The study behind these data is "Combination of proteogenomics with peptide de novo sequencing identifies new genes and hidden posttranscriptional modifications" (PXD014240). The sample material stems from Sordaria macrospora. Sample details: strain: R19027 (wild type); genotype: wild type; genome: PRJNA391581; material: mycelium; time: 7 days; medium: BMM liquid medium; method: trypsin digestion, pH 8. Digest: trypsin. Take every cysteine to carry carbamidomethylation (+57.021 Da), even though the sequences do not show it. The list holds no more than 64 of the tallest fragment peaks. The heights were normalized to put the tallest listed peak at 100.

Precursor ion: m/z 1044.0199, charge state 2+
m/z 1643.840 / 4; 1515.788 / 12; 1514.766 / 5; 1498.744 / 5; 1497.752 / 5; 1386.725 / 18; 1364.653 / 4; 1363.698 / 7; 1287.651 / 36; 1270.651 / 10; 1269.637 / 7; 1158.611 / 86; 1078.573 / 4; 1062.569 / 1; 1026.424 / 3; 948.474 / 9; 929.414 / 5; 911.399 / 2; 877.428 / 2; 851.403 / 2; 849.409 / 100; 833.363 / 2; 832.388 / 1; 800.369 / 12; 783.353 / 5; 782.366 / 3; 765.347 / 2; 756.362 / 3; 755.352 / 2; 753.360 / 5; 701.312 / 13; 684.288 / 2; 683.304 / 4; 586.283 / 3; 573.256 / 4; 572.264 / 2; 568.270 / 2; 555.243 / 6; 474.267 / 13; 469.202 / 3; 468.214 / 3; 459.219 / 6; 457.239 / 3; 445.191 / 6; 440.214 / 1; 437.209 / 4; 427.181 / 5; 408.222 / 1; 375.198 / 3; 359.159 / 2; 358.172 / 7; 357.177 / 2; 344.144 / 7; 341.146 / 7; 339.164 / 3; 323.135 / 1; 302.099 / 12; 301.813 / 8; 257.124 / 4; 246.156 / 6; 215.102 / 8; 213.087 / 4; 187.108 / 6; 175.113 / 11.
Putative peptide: DVETQQVEPLVPYDVEAR, probability 99%
Mods: none
Formula: C91H143N23O33
Calculated mass: 2086.0219 Da
Precursor mass error: +1.6 ppm
Cleavages seen: 13 of 17
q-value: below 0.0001
Source protein: Probable dipeptidyl-aminopeptidase B (SMACR_05958, A0A8S8ZUQ2)
Position in protein: 270-287
Species: Sordaria macrospora
Precursor neutral mass: 2086.025 Da
Labelled peaks: 187.108 is a2, 215.102 is b2, 246.156 is y2, 257.124 is internal QQ, 339.164 is internal QVE-H2O, 344.144 is b3, 357.177 is internal QVE, 358.172 is y3-NH3, 375.198 is y3, 427.181 is b4-H2O, 445.191 is b4, 457.239 is y4-NH3, 474.267 is y4, 555.243 is b5-H2O, 572.264 is y5-NH3, 573.256 is b5, 683.304 is b6-H2O, 684.288 is b6-NH3, 701.312 is b6, 782.366 is b7-H2O, 783.353 is b7-NH3, 800.369 is b7, 832.388 is y7-NH3, 849.409 is y7, 911.399 is b8-H2O, 929.414 is b8, 948.474 is y8, 1158.611 is y10, 1269.637 is y11-H2O, 1287.651 is y11, 1386.725 is y12, 1497.752 is y13-NH3, 1498.744 is b13, 1514.766 is y13